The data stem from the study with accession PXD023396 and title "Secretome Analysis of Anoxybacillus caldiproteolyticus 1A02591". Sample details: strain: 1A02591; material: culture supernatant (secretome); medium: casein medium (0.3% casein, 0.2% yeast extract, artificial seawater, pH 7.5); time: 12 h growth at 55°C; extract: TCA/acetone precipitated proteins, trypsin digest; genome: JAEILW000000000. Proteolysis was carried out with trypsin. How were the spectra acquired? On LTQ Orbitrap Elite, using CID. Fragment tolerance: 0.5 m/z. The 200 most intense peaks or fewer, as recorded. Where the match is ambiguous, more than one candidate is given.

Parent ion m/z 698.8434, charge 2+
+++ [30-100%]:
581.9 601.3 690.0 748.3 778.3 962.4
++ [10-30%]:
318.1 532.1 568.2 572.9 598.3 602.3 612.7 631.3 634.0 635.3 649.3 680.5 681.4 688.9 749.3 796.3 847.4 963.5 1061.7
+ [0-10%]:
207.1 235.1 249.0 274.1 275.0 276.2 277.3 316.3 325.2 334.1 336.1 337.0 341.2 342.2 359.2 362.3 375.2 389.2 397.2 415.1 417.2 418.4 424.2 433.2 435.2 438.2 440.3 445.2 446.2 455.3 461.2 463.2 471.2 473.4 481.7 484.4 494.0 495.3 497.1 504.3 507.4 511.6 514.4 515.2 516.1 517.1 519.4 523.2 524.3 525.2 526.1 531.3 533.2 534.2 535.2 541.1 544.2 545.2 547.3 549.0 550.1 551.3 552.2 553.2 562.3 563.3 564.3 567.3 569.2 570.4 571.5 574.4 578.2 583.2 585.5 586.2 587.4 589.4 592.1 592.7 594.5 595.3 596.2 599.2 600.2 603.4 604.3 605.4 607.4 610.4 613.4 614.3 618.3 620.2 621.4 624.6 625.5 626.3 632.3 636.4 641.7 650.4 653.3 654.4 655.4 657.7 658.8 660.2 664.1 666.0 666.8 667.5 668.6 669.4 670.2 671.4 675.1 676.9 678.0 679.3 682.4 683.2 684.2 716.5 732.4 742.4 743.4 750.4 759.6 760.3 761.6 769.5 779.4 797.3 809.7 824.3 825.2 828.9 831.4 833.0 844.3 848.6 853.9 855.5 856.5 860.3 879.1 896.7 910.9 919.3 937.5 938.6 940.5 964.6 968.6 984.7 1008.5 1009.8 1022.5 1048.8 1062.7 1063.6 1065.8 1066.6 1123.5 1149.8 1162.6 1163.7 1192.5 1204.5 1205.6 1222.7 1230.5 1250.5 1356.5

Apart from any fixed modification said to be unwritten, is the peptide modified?
Yes, it is modified: oxidation on M7.

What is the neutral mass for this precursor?
1395.672 Da, the result of (m/z minus 1.00728) times 2.

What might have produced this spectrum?
SFTVDVM[Oxidation]PETVR (confidence 0.99)

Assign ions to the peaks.
mz,ion
375.2,y3+
504.3,y4+
601.3,y5+
748.3,y6+
847.4,y7+
962.4,y8+
1061.7,y9+
1162.6,y10+
581.9,y10++
235.1,b2+
336.1,b3+
435.2,b4+
550.1,b5+
649.3,b6+
796.3,b7+
1022.5,b9+
1123.5,b10+
572.9,y10-H2O++
318.1,b3-H2O+
417.2,b4-H2O+
532.1,b5-H2O+
631.3,b6-H2O+
778.3,b7-H2O+
1204.5,b11-H2O+
207.1,a2+
690.0,precursor-H2O++
533.2,b5-H2O+ M+1
551.3,b5+ M+1
602.3,y5+ M+1
632.3,b6-H2O+ M+1
650.4,b6+ M+1
749.3,y6+ M+1
779.4,b7-H2O+ M+1
797.3,b7+ M+1
848.6,y7+ M+1
963.5,y8+ M+1
1062.7,y9+ M+1
1163.7,y10+ M+1
1205.6,b11-H2O+ M+1

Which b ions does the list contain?
b2, b3, b4, b5, b6, b7, b9 and b10.

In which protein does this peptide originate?
Riboflavin synthase (HNR31_000057, A0A7V9Z3G5), residues 57 to 68.

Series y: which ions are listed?
y3, y4, y5, y6, y7, y8, y9 and y10.

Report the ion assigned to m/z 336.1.
m/z 336.1, ion b3+, the first 3 residues (SFT), charge 1+.